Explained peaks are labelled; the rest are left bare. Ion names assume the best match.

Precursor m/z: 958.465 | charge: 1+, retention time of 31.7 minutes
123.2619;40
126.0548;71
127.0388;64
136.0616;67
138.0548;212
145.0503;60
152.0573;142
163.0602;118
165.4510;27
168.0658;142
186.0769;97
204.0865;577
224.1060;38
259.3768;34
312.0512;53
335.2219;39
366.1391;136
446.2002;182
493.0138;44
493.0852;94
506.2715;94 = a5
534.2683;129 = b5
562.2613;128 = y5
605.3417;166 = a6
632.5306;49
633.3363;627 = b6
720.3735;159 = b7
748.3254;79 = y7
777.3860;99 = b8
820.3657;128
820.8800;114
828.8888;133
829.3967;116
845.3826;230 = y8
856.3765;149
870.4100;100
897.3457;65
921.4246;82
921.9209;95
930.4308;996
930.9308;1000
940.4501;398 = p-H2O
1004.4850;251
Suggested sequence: LPADHVSGY
Match probability: 99%
Mods: none
Chemical formula: C43H63N11O14
Share of listed intensity explained: 28%
Source protein: E3 ubiquitin-protein ligase HECW2 (HECW2, Q9P2P5)
Protein positions: 307-315
Taxon: Homo sapiens
Neutral mass: 957.458 Da
Order not fixed by the main ion series: A3-D4

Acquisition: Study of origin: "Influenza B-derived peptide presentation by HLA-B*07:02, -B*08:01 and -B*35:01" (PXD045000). The sample originates from Homo sapiens. Sample details: strain: C1R.B*35:01; material: B-lymphoblastoid cells; genotype: transfected with HLA-B*35:01; treatment: uninfected; extract: HLA class I peptides immunopurified with W6/32 antibody; fraction: pool 1. Proteolytic digestion was not part of the sample preparation. Run on Q Exactive.